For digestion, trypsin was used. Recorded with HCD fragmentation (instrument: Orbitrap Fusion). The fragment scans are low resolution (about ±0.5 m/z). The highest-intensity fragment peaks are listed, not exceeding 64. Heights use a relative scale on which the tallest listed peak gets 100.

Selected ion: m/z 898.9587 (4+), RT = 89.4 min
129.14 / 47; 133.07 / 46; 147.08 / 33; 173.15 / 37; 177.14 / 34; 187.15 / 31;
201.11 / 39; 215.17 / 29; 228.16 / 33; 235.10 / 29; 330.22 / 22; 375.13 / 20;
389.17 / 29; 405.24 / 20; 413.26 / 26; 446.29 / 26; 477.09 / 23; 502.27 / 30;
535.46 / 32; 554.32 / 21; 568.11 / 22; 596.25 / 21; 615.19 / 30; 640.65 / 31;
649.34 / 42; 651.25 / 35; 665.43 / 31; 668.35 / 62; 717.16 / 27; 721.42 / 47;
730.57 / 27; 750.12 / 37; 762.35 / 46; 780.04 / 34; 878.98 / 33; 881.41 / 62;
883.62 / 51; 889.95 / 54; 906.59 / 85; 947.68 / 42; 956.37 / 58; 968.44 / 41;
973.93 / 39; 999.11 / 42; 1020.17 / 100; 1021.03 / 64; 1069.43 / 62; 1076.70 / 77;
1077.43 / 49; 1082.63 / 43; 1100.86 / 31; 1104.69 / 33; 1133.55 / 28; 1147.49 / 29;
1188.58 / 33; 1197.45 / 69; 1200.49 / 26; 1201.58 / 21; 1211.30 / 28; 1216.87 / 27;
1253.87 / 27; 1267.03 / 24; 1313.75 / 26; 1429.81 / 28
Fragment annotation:
147.08,y1+
721.42,y6+
1082.63,y9+
906.59,y16++
1020.17,y18++
1076.70,y19++
1133.55,y20++
1197.45,y21++
201.11,b2+
956.37,b9+
1069.43,b10+
535.46,b10++
1200.49,b11+
129.14,y1-H2O+
1253.87,y22-H2O++
173.15,a2+
1147.49,b21-NH3++ or b21-H2O++
1201.58,b11+ iso1
Match: SLIAGHM(ox)TEIMQLLNLDLADDSLMETPHRIAK
ID confidence: 90%
Theoretical neutral mass: 3591.8099 Da
Matched intensity: 35%
Cleavages seen: 11 of 31
Neutral mass: 3591.806 Da
Order not fixed by the main ion series: S1-L2, I3-E9, N15-L16, D17-L23, M24-T26, P27-A31